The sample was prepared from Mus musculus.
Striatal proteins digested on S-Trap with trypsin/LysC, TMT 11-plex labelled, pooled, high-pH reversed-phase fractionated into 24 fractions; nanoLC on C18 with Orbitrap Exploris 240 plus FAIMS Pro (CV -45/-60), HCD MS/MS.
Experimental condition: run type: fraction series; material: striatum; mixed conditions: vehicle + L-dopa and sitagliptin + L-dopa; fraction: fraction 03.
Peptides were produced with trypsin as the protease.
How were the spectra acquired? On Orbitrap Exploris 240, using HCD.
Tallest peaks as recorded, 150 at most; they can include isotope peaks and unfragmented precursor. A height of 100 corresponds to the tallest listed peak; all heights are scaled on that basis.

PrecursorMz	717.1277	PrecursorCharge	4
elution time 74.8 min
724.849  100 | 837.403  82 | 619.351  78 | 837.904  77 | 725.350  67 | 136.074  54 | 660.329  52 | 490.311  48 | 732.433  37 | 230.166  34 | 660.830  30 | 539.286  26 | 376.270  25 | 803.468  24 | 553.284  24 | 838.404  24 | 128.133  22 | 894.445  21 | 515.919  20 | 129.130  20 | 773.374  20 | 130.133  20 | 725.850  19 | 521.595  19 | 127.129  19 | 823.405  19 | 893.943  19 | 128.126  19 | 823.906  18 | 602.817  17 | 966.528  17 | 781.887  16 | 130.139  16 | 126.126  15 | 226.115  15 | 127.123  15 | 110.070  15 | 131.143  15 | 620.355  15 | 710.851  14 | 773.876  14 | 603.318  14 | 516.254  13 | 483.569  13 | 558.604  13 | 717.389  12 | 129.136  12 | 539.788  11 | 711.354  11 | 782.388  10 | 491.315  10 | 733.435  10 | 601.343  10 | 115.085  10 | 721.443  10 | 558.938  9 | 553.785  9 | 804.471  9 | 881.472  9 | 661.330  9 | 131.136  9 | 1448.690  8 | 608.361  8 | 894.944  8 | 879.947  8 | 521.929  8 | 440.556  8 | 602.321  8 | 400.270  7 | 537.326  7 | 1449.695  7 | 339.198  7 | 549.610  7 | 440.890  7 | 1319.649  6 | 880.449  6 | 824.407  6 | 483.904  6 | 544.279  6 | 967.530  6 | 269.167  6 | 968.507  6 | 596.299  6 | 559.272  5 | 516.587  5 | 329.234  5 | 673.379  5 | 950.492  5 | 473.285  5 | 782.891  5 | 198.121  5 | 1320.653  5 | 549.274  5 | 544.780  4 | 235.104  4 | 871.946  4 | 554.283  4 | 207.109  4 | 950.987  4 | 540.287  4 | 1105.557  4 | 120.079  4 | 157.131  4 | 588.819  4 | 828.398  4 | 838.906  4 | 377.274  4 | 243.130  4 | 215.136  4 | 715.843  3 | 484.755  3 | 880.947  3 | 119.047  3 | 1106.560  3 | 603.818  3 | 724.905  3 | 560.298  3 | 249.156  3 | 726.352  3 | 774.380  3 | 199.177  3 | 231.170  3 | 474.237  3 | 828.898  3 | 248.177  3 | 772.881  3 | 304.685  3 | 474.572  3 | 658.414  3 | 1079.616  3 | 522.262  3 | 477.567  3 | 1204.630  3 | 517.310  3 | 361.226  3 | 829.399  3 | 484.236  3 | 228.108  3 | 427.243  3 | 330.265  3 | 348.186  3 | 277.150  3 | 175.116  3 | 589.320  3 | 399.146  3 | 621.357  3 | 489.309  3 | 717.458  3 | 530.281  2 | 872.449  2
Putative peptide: [+229.1629]-VAHALC[+57.0215]SHVDEPQLLYAIENK[+229.1629]
Posterior probability: 0.99
Elemental formula: C122[13C]8H207N31[15N]2O37S; Calculated monoisotopic mass: 2864.5260 Da; Bonds covered: 20 of 20; Protein: Ryanodine receptor 2 (Ryr2, E9Q401); Protein's organism: Mus musculus
Peak labels: Imm-H = 110.070 | reporter = 126.126 | reporter = 127.123 | reporter = 127.129 | reporter = 128.126 | reporter = 128.133 | reporter = 129.130 | reporter = 129.136 | reporter = 130.133 | reporter = 130.139 | reporter = 131.136 | reporter = 131.143 | Imm-Y = 136.074 | internal-PQ-CO = 198.121 | internal-YA-CO = 207.109 | internal-IE-CO = 215.136 | internal-PQ = 226.115 | tag ion = 230.166 | tag ion isotope = 231.170 | internal-YA = 235.104 | internal-IE = 243.130 | internal-LY-CO = 249.156 | b3++ = 269.167 | internal-LY = 277.150 | b4++ = 304.685 | b1+ = 329.234 | internal-PQL = 339.198 | internal-LYA = 348.186 | b5++ = 361.226 | y1+ = 376.270 | y1+ isotope = 377.274 | b2+ = 400.270 | b10+++ = 440.556 | b10+++ isotope = 440.890 | y2-NH3+ = 473.285 | b11+++ = 483.569 | b11+++ isotope = 483.904 | b11+++ 2nd isotope = 484.236 | b7++ = 484.755 | y2+ = 490.311 | y2+ isotope = 491.315 | b12+++ = 515.919 | b12+++ isotope = 516.254 | b12+++ 2nd isotope = 516.587 | b3+ = 537.326 | b8-H2O++ = 544.279 | b8-H2O++ isotope = 544.780 | b8++ = 553.284 | b8++ isotope = 553.785 | b8++ 2nd isotope = 554.283 | b13+++ = 558.604 | b13+++ isotope = 558.938 | b13+++ 2nd isotope = 559.272 | b14+++ = 596.299 | y3-H2O+ = 601.343 | y3-NH3+ = 602.321 | b9++ = 602.817 | b9++ isotope = 603.318 | b9++ 2nd isotope = 603.818 | b4+ = 608.361 | y3+ = 619.351 | y3+ isotope = 620.355 | y3+ 2nd isotope = 621.357 | b10++ = 660.329 | b10++ isotope = 660.830 | b10++ 2nd isotope = 661.330 | b5+ = 721.443 | b11++ = 724.849 | b11++ isotope = 725.350 | b11++ 2nd isotope = 725.850 | b11++ 3rd isotope = 726.352 | y4+ = 732.433 | y4+ isotope = 733.435 | b12++ = 773.374 | b12++ isotope = 773.876 | b12++ 2nd isotope = 774.380 | y5+ = 803.468 | y5+ isotope = 804.471 | b13-H2O++ = 828.398 | b13-H2O++ isotope = 828.898 | b13-H2O++ 2nd isotope = 829.399 | b13++ = 837.403 | b13++ isotope = 837.904 | b13++ 2nd isotope = 838.404 | b13++ 3rd isotope = 838.906 | b6+ = 881.472 | b14++ = 893.943 | b14++ isotope = 894.445 | b14++ 2nd isotope = 894.944 | b15++ = 950.492 | b15++ isotope = 950.987 | y6+ = 966.528 | y6+ isotope = 967.530 | b7+ = 968.507 | y7+ = 1079.616 | b8+ = 1105.557 | b8+ isotope = 1106.560 | b9+ = 1204.630 | b10+ = 1319.649 | b10+ isotope = 1320.653 | b11+ = 1448.690 | b11+ isotope = 1449.695